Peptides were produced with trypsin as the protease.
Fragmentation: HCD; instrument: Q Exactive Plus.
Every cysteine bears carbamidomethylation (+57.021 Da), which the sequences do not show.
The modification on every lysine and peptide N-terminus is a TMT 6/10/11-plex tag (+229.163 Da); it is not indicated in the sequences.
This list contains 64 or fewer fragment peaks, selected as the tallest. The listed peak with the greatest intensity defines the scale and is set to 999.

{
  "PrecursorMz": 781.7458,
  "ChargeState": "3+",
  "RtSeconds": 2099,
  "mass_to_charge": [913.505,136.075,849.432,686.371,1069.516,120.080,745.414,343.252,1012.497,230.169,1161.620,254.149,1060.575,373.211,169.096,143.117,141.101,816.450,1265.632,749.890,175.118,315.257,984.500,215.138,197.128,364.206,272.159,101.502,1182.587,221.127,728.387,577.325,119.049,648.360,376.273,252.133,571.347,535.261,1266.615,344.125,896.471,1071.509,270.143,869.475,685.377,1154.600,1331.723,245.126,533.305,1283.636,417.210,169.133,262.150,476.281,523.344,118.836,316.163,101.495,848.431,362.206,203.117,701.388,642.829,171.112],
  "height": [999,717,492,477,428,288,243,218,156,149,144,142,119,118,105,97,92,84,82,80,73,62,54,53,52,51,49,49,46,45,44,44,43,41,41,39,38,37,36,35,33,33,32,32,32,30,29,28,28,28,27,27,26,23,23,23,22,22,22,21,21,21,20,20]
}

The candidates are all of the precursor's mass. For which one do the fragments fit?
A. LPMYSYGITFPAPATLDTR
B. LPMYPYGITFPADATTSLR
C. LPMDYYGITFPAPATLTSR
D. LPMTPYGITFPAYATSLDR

Choose C, LPMDYYGITFPAPATLTSR. How many b and y ions match? 5 for A, 6 for B, 20 for C and 3 for D.

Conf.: 0.99
Peak labels:
- y1 +R, 175.12
- y2 +S, 262.15
- y4 +LT, 476.28
- y5 +T, 577.33
- y6 +A, 648.36
- y7 +P, 745.41
- y7^2, 373.21
- y8 +A, 816.45
- y9 +P, 913.51
- y10 +F, 1060.58
- y11 +T, 1161.62
- y13 +GI, 1331.72
- b1 +L, 343.25
- b3 +PM, 571.35
- b4 +D, 686.37
- b5 +Y, 849.43
- b6 +Y, 1012.50
- b7 +G, 1069.52
- b8 +I, 1182.59
- b9 +T, 1283.64
- y2-NH3, 245.13
- y7-NH3, 728.39
- y7-H2O^2, 364.21
- y9-NH3, 896.47
- b9-H2O, 1265.63
- a1, 315.26
- a6, 984.50
- a8, 1154.60
- int. PA-CO, 141.10
- int. GI-CO, 143.12
- int. PA, 169.10
- int. GI, 171.11
- int. IT-H2O, 197.13
- int. IT, 215.14
- int. PAT-H2O, 252.13
- int. GIT-H2O, 254.15
- int. PAT, 270.14
- int. GIT, 272.16
- int. FPA, 316.16
- int. PMD, 344.13
- int. ITF, 362.21
- int. TFPA, 417.21
- imm F, 120.08
- imm Y, 136.08
- tag ion, 230.17